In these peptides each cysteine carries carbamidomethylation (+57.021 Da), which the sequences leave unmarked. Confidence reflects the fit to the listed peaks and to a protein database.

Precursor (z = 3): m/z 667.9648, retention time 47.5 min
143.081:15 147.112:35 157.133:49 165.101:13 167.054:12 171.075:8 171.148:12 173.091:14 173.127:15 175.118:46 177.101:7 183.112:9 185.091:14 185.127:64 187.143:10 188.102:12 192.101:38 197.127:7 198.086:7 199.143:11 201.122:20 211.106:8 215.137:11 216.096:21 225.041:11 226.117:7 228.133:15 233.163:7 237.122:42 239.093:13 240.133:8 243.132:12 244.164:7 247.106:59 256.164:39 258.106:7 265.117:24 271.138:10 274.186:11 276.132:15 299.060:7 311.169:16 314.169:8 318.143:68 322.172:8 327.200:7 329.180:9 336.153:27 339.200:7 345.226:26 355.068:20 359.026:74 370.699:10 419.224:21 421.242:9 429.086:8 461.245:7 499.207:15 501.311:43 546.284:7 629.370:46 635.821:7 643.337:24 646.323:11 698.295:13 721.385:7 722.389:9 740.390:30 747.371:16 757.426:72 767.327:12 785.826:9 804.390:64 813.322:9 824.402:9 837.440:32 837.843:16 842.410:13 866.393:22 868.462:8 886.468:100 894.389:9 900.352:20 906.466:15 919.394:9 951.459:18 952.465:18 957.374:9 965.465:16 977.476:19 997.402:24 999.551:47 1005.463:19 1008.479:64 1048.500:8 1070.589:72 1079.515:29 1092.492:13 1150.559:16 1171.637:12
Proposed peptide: FQERPPSYPSDGYDSEK (confidence 90%)
Modifications: none
Chemical formula: C88H124N22O32
Mass error: -1.3 ppm
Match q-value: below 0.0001
From protein: RNA binding motif protein 12Bb (RBM12B, A0A671WN43)
Order taken from the database: F1-Q2, E3-S7, G12-E16
Identified fragments: {"y1": 147.112, "y6": 698.295, "y7": 813.322, "y8": 900.352, "y9": 997.402, "y9(2+)": 499.207, "b2": 276.132, "b7": 842.410, "b8": 1005.463, "y3-18(2+)": 173.091, "b7-18": 824.402, "a8": 977.476}
Another precursor seems to contribute: ALAAGFGTNANATR (2+, m/z 667.84): y1 175.118, b2 185.127, b3 256.164, b4 327.200, y4 461.245, y6 646.323, y7 747.371, y8 804.390, y9 951.459, y10 1008.479, y11 1079.515, y12 1150.559

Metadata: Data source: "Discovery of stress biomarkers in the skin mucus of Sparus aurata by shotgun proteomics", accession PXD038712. Sample origin: Sparus aurata. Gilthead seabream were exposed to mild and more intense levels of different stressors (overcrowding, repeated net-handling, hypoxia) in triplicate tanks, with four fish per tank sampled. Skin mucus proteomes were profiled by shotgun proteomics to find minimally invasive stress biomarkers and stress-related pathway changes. Sample details: material: skin mucus; treatment: hypoxia. The peptides result from digestion with trypsin. For these measurements the instrument was Q Exactive.